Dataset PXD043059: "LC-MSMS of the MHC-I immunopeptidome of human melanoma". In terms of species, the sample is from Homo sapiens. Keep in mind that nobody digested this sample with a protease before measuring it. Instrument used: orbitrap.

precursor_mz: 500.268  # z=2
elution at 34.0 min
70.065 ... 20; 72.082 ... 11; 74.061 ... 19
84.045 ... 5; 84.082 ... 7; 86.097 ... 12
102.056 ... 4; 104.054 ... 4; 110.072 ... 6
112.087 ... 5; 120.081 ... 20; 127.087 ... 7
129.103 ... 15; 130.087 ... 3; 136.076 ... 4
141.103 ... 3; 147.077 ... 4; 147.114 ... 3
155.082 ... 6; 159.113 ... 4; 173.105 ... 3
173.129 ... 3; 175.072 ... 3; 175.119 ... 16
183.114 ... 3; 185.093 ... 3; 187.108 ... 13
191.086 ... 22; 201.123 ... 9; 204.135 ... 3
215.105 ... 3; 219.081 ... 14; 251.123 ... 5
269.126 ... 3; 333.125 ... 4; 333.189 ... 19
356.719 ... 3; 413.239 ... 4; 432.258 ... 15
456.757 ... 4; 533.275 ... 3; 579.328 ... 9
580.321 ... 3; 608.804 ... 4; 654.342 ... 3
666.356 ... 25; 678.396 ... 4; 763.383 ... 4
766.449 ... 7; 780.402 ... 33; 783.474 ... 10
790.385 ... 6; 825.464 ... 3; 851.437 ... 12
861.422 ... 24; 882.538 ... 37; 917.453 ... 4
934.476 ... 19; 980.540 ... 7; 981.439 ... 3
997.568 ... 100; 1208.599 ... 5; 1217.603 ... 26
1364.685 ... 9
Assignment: SSFKQAFGK
Confidence: 90%
Modifications: none; Elemental formula: C46H70N12O13; Monoisotopic mass: 998.5185 Da; Intensity explained: 14%; Neutral mass: 998.521 Da; Order not shown by the fragments: K4-F7
Matched peaks:
mz,ion
147.114,y1
204.135,y2
678.396,y6
825.464,y7
413.239,y7++
456.757,y8++
175.072,b2
129.103,y1-H2O
130.087,y1-NH3
187.108,y2-NH3
533.275,y5-NH3
147.077,a2
84.045,immonium Q-NH3
84.082,immonium K-NH3
120.081,immonium F
Probably mixed in: M[Oxidation]ANSFVGTR, 2+, precursor 499.74. Ions: y1 175.119, b2 219.081, b3 333.125, y3 333.189, y4 432.258, y5 579.328, y6 666.356, y7 780.402, y8 851.437